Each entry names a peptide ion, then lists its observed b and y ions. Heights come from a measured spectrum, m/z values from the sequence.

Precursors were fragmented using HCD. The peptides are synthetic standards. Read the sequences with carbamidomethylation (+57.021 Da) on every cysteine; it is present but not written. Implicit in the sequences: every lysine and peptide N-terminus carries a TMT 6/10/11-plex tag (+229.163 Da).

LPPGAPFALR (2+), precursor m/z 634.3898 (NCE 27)
- 175.119; 5% y_1
- 343.254; 100% b_1
- 414.740; 3% y_8 2+
- 440.307; 3% b_2
- 463.266; 41% y_9 2+
- 603.361; 1% y_5
- 665.418; 5% b_5
- 828.473; 5% y_8
- 909.540; 1% b_7
- 925.525; 72% y_9
- 980.577; 1% b_8
- 1093.661; 2% b_9

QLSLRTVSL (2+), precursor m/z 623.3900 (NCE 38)
- 132.102; 15% y_1
- 219.134; 58% y_2
- 318.202; 3% y_3
- 358.229; 85% b_1
- 414.269; 58% b_5 2+
- 464.793; 33% b_6 2+
- 471.313; 40% b_2
- 514.327; 40% b_7 2+
- 557.843; 81% b_8 2+
- 558.345; 100% b_3
- 575.351; 12% y_5
- 671.429; 39% b_4
- 688.435; 19% y_6
- 775.467; 38% y_7
- 888.551; 51% y_8

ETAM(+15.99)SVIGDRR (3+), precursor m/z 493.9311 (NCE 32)
- 166.114; 100% y_2 2+
- 175.119; 17% y_1
- 223.627; 1% y_3 2+
- 252.138; 2% y_4 2+
- 308.680; 9% y_5 2+
- 331.220; 12% y_2
- 358.214; 8% y_6 2+
- 359.213; 6% b_1
- 401.730; 8% y_7 2+
- 446.247; 1% y_3
- 460.260; 9% b_2
- 475.248; 1% y_8 2+
- 503.268; 14% y_4
- 531.298; 33% b_3
- 561.290; 2% y_10 2+
- 616.353; 13% y_5
- 653.337; 3% b_10 2+
- 678.333; 10% b_4
- 715.421; 1% y_6
- 765.365; 16% b_5
- 802.453; 2% y_7
- 864.433; 6% b_6
- 1149.566; 14% b_9

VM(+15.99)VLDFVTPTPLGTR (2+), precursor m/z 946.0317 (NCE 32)
- 175.119; 21% y_1
- 276.167; 2% y_2
- 329.239; 71% b_1
- 333.188; 6% y_3
- 476.274; 22% b_2
- 543.325; 13% y_5
- 575.342; 18% b_3
- 644.373; 2% y_6
- 688.427; 16% b_4
- 741.425; 44% y_7
- 803.453; 50% b_5
- 842.473; 34% y_8
- 941.541; 20% y_9
- 950.522; 14% b_6
- 1049.590; 20% b_7
- 1088.610; 100% y_10
- 1150.638; 19% b_8
- 1203.637; 36% y_11
- 1316.721; 34% y_12
- 1348.738; 11% b_10
- 1415.789; 18% y_13
- 1558.875; 2% b_12
- 1562.825; 11% y_14
- 1716.944; 2% b_14